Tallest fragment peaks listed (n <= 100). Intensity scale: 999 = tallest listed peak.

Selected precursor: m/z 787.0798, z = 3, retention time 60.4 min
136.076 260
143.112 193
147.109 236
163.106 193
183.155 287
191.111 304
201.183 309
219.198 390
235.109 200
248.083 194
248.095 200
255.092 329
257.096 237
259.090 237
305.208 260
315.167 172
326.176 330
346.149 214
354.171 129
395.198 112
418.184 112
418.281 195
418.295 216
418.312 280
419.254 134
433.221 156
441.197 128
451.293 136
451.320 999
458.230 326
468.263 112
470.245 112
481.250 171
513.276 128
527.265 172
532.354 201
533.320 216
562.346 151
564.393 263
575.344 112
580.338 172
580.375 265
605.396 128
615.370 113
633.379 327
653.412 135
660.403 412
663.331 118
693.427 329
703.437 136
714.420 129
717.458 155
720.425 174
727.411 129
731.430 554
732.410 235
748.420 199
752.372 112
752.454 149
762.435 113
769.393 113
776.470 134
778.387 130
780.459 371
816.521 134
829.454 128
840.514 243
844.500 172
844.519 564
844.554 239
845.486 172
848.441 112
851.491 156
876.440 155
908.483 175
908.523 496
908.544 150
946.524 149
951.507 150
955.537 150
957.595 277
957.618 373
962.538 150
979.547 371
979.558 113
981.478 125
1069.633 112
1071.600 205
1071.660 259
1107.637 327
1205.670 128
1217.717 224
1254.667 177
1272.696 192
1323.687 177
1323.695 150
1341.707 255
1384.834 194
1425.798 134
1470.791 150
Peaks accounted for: y2 248.083, y4 458.230, b1 418.295, b3 633.379, b4 780.459, b5 908.523, b6 979.547, b8 1254.667, b9 1341.707, y4-17 441.197, b3-18 615.370, b4-18 762.435, b6-17 962.538, b9-18 1323.695, b10-18 1470.791, a3 605.396, a4 752.454
Plausible peptides:
#1 (+304.21)-LTNFQAQFSFVINSPIDN (very strong)
Elemental formula: C101[13C]7H163N26[15N]O32

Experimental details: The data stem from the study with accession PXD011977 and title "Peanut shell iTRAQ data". The sample was sourced from Arachis hypogaea. Sample conditions: run type: fraction series; material: shell; extract: high-pH reversed-phase peptide fraction; itraq channels: mixed treatment conditions. Peptides were produced with trypsin as the protease. Run on TripleTOF 5600.